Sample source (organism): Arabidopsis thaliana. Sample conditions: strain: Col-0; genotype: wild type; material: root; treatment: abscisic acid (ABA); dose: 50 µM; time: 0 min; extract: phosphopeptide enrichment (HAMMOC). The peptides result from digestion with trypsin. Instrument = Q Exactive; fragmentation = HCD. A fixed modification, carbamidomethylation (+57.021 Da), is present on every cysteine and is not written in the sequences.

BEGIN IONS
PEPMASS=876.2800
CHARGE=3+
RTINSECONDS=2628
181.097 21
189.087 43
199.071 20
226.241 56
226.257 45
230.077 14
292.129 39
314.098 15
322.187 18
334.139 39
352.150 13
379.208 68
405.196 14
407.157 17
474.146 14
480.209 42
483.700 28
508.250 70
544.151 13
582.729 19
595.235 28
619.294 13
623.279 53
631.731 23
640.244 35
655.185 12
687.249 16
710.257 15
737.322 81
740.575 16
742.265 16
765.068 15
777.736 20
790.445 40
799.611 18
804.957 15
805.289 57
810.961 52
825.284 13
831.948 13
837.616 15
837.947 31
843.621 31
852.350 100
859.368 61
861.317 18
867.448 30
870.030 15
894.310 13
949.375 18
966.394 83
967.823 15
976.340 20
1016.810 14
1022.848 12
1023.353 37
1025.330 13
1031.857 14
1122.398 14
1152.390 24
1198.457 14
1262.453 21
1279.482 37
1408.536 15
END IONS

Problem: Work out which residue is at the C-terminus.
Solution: R (arginine).

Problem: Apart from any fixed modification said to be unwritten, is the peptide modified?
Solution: Yes, as follows: phosphorylation on S8 and phosphorylation on S12.

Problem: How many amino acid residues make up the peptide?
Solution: Its length is 21 residues.

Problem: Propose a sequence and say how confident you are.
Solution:
1) TSYQDDDS(ph)EEDS(ph)ENDNDEGFR, 99%

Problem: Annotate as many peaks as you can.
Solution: 189.087 is b2, 230.077 is int. ND, 292.129 is int. YQ, 322.187 is y2, 334.139 is b3-H2O, 352.150 is b3, 379.208 is y3, 407.157 is int. YQD, 474.146 is int. QDDD, 480.209 is b4, 483.700 is y8 2+, 508.250 is y4, 582.729 is y10-H3PO4 2+, 595.235 is b5, 623.279 is y5, 640.244 is y11-H3PO4 2+, 710.257 is b6, 737.322 is y6, 825.284 is b7, 843.621 is precursor-H3PO4 3+, 852.350 is y7, 894.310 is b8-H3PO4, 949.375 is y8-NH3, 966.394 is y8, 967.823 is y16-H3PO4 2+, 1016.810 is y16 2+, 1023.353 is b9-H3PO4, 1025.330 is y17-H3PO4 2+, 1152.390 is b10-H3PO4, 1279.482 is y11-H3PO4, 1408.536 is y12-H3PO4

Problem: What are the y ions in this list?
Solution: y2, y3, y4, y5, y6, y7, y8 and y16.

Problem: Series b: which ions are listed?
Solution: b2, b3, b4, b5, b6 and b7.